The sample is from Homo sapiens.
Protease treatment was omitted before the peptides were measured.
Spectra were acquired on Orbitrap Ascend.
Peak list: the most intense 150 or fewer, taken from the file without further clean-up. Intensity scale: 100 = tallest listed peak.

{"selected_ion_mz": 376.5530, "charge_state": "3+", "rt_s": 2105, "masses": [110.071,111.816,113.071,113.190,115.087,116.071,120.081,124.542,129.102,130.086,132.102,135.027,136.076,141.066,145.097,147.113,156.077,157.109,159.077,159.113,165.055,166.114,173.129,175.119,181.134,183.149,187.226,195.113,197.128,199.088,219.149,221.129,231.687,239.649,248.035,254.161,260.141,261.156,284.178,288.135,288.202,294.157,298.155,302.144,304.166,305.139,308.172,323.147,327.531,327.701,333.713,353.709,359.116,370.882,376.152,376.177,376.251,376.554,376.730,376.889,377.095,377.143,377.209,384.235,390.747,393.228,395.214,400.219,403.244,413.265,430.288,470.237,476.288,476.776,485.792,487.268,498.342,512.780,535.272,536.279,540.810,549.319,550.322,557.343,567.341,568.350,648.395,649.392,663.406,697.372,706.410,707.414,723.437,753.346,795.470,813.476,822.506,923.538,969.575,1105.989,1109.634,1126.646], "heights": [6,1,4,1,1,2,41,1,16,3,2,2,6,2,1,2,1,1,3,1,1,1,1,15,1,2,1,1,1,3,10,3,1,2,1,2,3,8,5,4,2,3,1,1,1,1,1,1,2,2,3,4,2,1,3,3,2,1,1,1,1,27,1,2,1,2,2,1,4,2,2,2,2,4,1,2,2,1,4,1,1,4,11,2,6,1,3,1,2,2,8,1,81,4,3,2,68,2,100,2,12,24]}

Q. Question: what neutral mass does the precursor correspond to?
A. Evaluating 3 × (m/z − 1.00728) gives 1126.637 Da.

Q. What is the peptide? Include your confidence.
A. GTFVGVHVRR, probability 0.99

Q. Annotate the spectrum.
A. 175.119 [y1], 166.114 [y2++], 430.288 [y3], 284.178 [y4++], 333.713 [y5++], 723.437 [y6], 822.506 [y7], 969.575 [y8], 159.077 [b2], 157.109 [y1-H2O], 413.265 [y3-NH3], 550.322 [y4-NH3], 706.410 [y6-NH3], 353.709 [y6-NH3++], 403.244 [y7-NH3++], 476.776 [y8-NH3++], 141.066 [b2-H2O], 288.135 [b3-H2O], 370.882 [precursor-NH3+++], 376.554 [precursor+++], 294.157 [internal-GVH], 304.166 [internal-FVG], 393.228 [internal-VGVH], 110.071 [imm(H)], 120.081 [imm(F)], 707.414 [y6-NH3 isotope]

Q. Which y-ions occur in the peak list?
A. y1, y2, y3, y4, y5, y6, y7 and y8.

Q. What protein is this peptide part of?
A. Galactoside alpha-(1,2)-fucosyltransferase 2 (FUT2, Q10981), residues 193 to 202.